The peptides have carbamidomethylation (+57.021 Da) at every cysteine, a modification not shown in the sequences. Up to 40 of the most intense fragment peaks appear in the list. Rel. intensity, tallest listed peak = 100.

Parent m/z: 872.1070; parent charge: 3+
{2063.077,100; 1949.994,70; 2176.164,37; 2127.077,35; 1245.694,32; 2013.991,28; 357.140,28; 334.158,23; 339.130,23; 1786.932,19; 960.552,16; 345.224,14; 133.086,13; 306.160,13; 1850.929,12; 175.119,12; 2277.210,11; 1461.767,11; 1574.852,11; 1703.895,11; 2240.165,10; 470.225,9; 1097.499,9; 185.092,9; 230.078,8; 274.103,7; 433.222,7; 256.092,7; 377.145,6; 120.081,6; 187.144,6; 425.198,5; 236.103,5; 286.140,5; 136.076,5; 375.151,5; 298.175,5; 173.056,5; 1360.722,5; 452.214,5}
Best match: GDTTILYM[+15.9949]ELTDREPYLIEGLR
ID confidence: firm, 99%
PTMs: oxidation on M8
Chemical formula: C115H184N28O39S
Precursor error: -0.2 ppm
Intensity explained: 77%
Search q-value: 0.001
Stretches of unproven order: G1-D2, R13-E14, P15-E19, G20-L21
Peak labels: y17-CH4SO+ = 2063.077 | y16-CH4SO+ = 1949.994 | y18-CH4SO+ = 2176.164 | y17+ = 2127.077 | y10+ = 1245.694 | y16+ = 2013.991 | b4-H2O+ = 357.140 | y15-CH4SO+ = 1786.932 | y8+ = 960.552 | y3+ = 345.224 | y15+ = 1850.929 | y1+ = 175.119 | y19-CH4SO+ = 2277.210 | y12+ = 1461.767 | y13+ = 1574.852 | y14+ = 1703.895 | y18+ = 2240.165 | b5-H2O+ = 470.225 | b3+ = 274.103 | b3-H2O+ = 256.092 | Imm-Y = 136.076 | b4+ = 375.151 | b2+ = 173.056 | y11+ = 1360.722

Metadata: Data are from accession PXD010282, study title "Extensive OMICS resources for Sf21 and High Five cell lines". Organisms in this study: Spodoptera frugiperda and Trichoplusia ni. Experimental condition: strain: Sf21; material: cells; extract: tryptic peptides, high pH reversed-phase prefractionated; method: MaxQuant Andromeda peak list, HCD FTMS. Digestion protease: trypsin. Fragments with a clear isotope pattern were recalculated as singly charged ions.